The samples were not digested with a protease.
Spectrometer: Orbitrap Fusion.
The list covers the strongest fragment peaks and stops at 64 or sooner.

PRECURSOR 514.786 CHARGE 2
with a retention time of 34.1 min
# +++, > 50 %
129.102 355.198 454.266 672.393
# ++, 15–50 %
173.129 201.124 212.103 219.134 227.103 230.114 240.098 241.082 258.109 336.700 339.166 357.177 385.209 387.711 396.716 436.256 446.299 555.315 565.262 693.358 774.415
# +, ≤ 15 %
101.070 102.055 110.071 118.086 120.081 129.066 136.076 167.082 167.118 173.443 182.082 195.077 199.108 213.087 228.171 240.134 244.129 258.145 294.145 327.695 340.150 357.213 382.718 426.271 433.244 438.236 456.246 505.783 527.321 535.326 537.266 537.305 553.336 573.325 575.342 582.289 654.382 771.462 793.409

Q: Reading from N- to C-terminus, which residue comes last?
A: The residue is valine (V).

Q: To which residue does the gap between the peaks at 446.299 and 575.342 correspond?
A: Gap 129.043: glutamate (E), residue mass 129.043.

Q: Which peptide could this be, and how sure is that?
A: QEVPEKVTV
Estimated probability: 99%

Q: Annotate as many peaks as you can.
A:
m/z 101.070: a1
m/z 102.055: imm(E)
m/z 118.086: y1
m/z 199.108: PE-CO internal
m/z 201.124: y2-H2O
m/z 219.134: y2
m/z 227.103: PE internal
m/z 228.171: KV internal
m/z 230.114: a2
m/z 240.098: b2-H2O
m/z 240.134: EK-H2O internal
m/z 241.082: b2-NH3
m/z 258.109: b2
m/z 258.145: EK internal
m/z 327.695: y6-H2O 2+
m/z 336.700: y6 2+
m/z 339.166: b3-H2O
m/z 340.150: b3-NH3
m/z 355.198: PEK internal
m/z 357.177: b3
m/z 357.213: EKV internal
m/z 396.716: b7-H2O 2+
m/z 446.299: y4
m/z 454.266: VPEK internal
m/z 456.246: b8 2+
m/z 505.783: precursor-H2O 2+
m/z 555.315: PEKVT internal
m/z 565.262: b5-H2O
m/z 575.342: y5
m/z 654.382: y6-H2O
m/z 672.393: y6
m/z 693.358: b6-H2O
m/z 771.462: y7
m/z 793.409: b7-NH3

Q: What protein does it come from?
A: Histone-lysine N-methyltransferase SETD5 (SETD5, Q9C0A6), residues 467 to 475.

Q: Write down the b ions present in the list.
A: b2, b3 and b8.

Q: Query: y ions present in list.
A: y1, y2, y4, y5, y6 and y7.

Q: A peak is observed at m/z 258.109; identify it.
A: You are looking at b2 at m/z 258.109, which corresponds to the first 2 residues (QE), charge 1+.